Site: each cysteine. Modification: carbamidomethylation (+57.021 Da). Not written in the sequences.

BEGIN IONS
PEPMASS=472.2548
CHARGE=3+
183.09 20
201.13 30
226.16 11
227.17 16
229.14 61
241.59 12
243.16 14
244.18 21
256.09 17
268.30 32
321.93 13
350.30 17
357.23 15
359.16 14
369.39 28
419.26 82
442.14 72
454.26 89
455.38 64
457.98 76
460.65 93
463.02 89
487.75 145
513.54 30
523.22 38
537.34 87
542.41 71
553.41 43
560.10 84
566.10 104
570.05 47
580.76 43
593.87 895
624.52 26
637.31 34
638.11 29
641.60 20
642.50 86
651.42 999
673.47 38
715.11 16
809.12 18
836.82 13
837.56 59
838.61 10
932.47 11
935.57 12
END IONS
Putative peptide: IDLVHPDELMPK(+8) - 0.99
Calculated mass: 1413.7417 Da
Precursor error: +0.6 ppm
Bond coverage: 6 of 11
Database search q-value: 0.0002
From protein: GTPase Era (era, A6QHB0)
Protein positions: 124-135
Measured neutral mass: 1413.743 Da
Residues whose order the peaks leave open: P6-E8, L9-K12
Assignments:
- 651.42: y11++
- 593.87: y10++
- 487.75: y8++
- 460.65: b8++
- 537.34: y9++
- 642.50: y11-H2O++
- 419.26: y7++
- 229.14: b2
- 837.56: y7
- 201.13: a2
- 838.61: y7 M+1

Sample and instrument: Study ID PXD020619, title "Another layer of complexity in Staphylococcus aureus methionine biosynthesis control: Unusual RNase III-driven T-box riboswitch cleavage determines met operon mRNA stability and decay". The sample was taken from Staphylococcus aureus subsp. aureus str. Newman. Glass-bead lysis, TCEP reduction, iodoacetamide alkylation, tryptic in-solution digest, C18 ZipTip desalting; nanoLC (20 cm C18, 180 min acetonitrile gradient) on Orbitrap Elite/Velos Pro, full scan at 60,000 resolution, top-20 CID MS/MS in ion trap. The proteins had been digested by trypsin. Expect fragment mass errors of up to 0.5 m/z.